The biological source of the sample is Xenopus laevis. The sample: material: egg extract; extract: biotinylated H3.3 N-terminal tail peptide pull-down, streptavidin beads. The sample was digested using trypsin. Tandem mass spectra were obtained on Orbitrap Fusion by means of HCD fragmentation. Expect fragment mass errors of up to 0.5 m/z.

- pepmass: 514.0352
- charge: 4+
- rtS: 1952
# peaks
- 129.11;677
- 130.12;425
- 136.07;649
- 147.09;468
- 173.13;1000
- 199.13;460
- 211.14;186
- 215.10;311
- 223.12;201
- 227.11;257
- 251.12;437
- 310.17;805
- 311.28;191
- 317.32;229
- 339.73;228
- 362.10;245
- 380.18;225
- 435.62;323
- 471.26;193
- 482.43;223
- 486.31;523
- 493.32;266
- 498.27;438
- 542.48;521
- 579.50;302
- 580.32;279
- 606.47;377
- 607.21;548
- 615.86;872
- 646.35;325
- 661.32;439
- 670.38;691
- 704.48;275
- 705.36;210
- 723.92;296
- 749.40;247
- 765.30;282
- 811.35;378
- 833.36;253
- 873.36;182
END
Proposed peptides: {"HLEINPEHPIVETLRQK": "confident"}
Formula: C91H149N27O27
Calculated mass: 2052.1116 Da
Precursor error: +0.0 ppm
Bond coverage: 9 of 16
Labelled peaks:
129.11	y1-H2O
147.09	y1
223.12	a2
251.12	b2
362.10	b3-H2O or y9+++
380.18	b3
493.32	b4
542.48	y9++
607.21	b5
704.48	b6
723.92	y12++
833.36	b7
873.36	y7